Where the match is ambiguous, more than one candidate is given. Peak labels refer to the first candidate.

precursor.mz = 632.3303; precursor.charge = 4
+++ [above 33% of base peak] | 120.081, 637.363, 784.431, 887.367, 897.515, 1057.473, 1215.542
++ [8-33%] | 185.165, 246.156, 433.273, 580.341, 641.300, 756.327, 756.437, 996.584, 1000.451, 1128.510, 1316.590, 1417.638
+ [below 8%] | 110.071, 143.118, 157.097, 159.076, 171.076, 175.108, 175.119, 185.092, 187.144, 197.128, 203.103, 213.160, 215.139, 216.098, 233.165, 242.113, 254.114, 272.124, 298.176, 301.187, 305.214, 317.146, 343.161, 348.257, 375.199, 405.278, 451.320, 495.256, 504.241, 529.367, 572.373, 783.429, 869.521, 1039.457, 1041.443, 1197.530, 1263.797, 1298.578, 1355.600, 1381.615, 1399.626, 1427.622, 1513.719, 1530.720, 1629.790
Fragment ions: [(175.12, "y1 +R"), (246.16, "y2 +A"), (375.20, "y3 +E"), (504.24, "y4 +E"), (641.30, "y5 +H"), (756.33, "y6 +D"), (887.37, "y7 +M"), (1000.45, "y8 +I"), (1057.47, "y9 +G"), (1128.51, "y10 +A"), (1215.54, "y11 +S"), (1316.59, "y12 +T"), (1417.64, "y13 +T"), (1530.72, "y14 +L"), (1629.79, "y15 +V"), (433.27, "b1 +(+304.21)-Q"), (580.34, "b2 +F"), (637.36, "b3 +G"), (784.43, "b4 +F"), (897.52, "b5 +I"), (996.58, "b6 +V"), (1039.46, "y9-H2O"), (1197.53, "y11-H2O"), (1298.58, "y12-H2O"), (1399.63, "y13-H2O"), (405.28, "a1"), (756.44, "a4"), (869.52, "a5"), (159.08, "int SA"), (175.11, "int TT-CO"), (185.09, "int TT-H2O"), (185.17, "int IV-CO"), (187.14, "int LT-CO"), (197.13, "int LT-H2O"), (203.10, "int TT"), (213.16, "int IV"), (215.14, "int LT"), (216.10, "int SAG"), (317.15, "int TSAG"), (110.07, "imm(H)"), (120.08, "imm(F)"), (305.21, "cleaved tag")]
ID: (+304.21)-QFGFIVLTTSAGIMDHEEAR
Est. probability: 99%
Lower-ranked matches: nothing close
Precursor error: +0.5 ppm | Matched intensity: 92% | Bond coverage: 19 of 19 | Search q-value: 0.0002 | Observed mass: 2525.292 Da | Residues the ladder does not order: none

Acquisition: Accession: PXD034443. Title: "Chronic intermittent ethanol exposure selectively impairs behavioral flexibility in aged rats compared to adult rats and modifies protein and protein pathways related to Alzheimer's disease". The sample was sourced from Rattus norvegicus. Proteins were proteolysed with trypsin. For these measurements the instrument was Q Exactive HF.